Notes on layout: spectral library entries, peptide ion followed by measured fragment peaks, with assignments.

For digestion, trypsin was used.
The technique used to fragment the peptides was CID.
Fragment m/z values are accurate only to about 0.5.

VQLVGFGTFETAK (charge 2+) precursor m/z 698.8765
(228.01 141)
(341.22 380) = b3
(345.91 135)
(369.01 61)
(371.29 106)
(373.36 76)
(440.35 190) = b4
(442.37 88)
(448.45 67) = y4
(472.37 67)
(497.38 76) = b5
(584.27 103)
(585.64 159) = y11++
(586.49 64)
(595.29 111) = y5
(598.46 268)
(599.32 104)
(605.39 98)
(630.61 61)
(644.47 243) = b6
(645.31 82) = b6 M+1
(649.51 167) = y12++
(653.89 73)
(655.17 82)
(667.06 58)
(668.05 90)
(669.79 82)
(671.66 101)
(679.03 60)
(680.36 149)
(681.32 332)
(682.01 232)
(685.55 87)
(689.97 329) = p-H2O++
(753.41 522) = y7
(754.36 192) = y7 M+1
(768.59 80)
(802.50 68) = b8
(805.57 78)
(806.57 66)
(844.31 190)
(845.32 78)
(855.49 271)
(875.45 85)
(900.56 240) = y8
(901.58 83) = y8 M+1
(926.65 62)
(933.60 355)
(934.60 205)
(935.59 90)
(939.43 73) = y9-H2O
(949.71 101) = b9
(956.27 71)
(957.60 1000) = y9
(958.50 431) = y9 M+1
(1009.64 71)
(1032.68 134)
(1033.70 110)
(1056.65 459) = y10
(1057.66 174) = y10 M+1
(1137.60 74)
(1169.72 708) = y11
(1170.70 365) = y11 M+1
(1195.75 151)
Estimated probability: 99%